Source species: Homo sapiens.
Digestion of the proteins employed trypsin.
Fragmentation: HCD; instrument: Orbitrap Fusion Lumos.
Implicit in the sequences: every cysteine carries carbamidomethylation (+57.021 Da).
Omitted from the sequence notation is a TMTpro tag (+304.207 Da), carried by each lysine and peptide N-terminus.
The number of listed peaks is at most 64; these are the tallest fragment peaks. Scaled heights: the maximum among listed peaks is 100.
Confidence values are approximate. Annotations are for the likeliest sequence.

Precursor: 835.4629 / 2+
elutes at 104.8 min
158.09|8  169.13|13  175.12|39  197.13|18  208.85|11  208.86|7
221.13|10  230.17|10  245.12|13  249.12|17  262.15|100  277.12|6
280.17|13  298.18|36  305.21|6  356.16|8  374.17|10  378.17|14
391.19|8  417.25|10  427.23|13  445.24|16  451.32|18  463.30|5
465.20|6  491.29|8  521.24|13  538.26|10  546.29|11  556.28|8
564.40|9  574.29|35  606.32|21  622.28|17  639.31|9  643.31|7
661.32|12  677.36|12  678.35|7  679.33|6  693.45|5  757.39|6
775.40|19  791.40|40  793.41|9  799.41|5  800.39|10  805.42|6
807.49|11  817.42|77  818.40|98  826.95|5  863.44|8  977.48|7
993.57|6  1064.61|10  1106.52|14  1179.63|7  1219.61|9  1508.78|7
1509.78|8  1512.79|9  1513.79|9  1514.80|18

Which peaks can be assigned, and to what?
{"y(1)": 451.32, "y(2)": 564.40, "y(3)": 693.45, "y(4)": 807.49, "y(5)": 993.57, "y(6)": 1064.61, "y(7)": 1179.63, "b(1)": 491.29, "b(2)": 606.32, "b(3)": 677.36, "b(4)": 863.44, "b(5)": 977.48, "b(6)": 1106.52, "b(7)": 1219.61, "a(1)": 463.30, "prec-NH3^2+": 826.95, "tag ion": 305.21}

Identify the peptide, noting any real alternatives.
WDAWNELK [99%]

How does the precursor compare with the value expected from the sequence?
We calculate m/z 835.4633, so the error is -0.5 ppm.